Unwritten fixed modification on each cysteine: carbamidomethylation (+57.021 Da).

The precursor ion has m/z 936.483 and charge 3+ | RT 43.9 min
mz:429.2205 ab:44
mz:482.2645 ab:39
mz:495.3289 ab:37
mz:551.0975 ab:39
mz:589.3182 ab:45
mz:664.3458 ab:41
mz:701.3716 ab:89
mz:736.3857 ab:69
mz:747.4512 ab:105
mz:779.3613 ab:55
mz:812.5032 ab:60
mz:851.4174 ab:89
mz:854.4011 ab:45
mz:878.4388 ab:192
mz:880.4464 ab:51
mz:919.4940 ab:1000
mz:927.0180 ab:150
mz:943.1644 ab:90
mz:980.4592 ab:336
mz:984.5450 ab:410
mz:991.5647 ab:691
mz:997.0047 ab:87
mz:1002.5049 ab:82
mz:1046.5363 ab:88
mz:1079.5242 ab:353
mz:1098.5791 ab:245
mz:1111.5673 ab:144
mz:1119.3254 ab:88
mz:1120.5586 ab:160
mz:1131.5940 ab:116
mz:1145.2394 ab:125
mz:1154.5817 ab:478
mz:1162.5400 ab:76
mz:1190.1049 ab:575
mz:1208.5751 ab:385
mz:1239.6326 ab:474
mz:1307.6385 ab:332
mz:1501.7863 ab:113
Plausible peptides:
* ESIVASEVTEKLDVVEVEDFEELAK [highly likely]
PTMs: none
Chemical formula: C123H199N27O47
Calculated monoisotopic mass: 2806.4012 Da
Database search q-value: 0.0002
Measured neutral mass: 2806.427 Da
Stretches of unproven order: E1-I3, S6-E7, T9-D13, E21-K25
Ions assigned:
589.3182 y5
736.3857 y6
851.4174 y7
980.4592 y8
1079.5242 y9
1208.5751 y10
1307.6385 y11
997.0047 y17^2
1046.5363 y18^2
1154.5817 y20^2
1190.1049 y21^2
1239.6326 y22^2
701.3716 b13^2
482.2645 b5-18

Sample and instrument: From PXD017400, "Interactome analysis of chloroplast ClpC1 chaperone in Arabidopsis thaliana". The sample material stems from Arabidopsis thaliana. Recorded for this sample: material: rosette leaf, StrepTactin affinity eluate. Protease: trypsin. Tandem mass spectra were obtained on Q Exactive.